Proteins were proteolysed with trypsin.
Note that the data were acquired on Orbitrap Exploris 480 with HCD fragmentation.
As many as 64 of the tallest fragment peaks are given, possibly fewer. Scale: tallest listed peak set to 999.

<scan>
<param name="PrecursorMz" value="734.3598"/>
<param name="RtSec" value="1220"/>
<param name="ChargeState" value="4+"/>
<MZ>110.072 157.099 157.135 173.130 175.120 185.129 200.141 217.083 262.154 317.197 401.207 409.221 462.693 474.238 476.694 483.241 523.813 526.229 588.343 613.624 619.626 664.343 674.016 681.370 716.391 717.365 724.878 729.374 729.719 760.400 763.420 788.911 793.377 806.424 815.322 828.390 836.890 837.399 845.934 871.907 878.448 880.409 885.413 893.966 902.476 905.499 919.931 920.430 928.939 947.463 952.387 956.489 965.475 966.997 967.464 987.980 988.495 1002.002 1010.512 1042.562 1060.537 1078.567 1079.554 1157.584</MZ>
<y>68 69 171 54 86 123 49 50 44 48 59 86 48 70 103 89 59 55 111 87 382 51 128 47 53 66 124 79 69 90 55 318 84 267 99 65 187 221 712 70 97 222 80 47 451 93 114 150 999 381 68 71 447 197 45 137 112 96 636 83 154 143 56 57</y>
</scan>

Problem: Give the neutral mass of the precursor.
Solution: 2933.410 Da; that is (m/z − 1.00728) times 4.

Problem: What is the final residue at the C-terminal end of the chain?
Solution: R (arginine).

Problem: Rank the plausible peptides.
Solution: SLAHPASVDSIPSSGNQEDHVSMGTIAAR
Chance of being right: 99%
Other possibilities: none

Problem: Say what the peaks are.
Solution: 928.939 [y18^2], 965.475 [b10], 619.626 [y18^3], 947.463 [b10-18], 806.424 [y8], 880.409 [y17^2], 837.399 [y16^2 isotope], 836.890 [y16^2], 157.135 [internal LA-28], 1060.537 [b11-18], 920.430 [y18-17^2], 1078.567 [b11], 185.129 [internal LA], 919.931 [y18-18^2], 588.343 [y6], 878.448 [b9], 905.499 [y9], 483.241 [b10^2], 175.120 [y1], 409.221 [b4], 793.377 [y15^2], 1042.562 [y10], 871.907 [y17-17^2], 474.238 [b10-18^2], 110.072 [immonium H], 828.390 [y16-17^2], 1157.584 [y11], 763.420 [b8], 173.130 [a2], 664.343 [b7], 317.197 [y3]

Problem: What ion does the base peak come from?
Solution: That's y18^2 at m/z 928.939, in other words the last 18 residues (PSSGNQEDHVSMGTIAAR), charge 2+.

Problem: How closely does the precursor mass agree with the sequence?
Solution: Theoretical m/z = 734.3557, thus error = +5.6 ppm.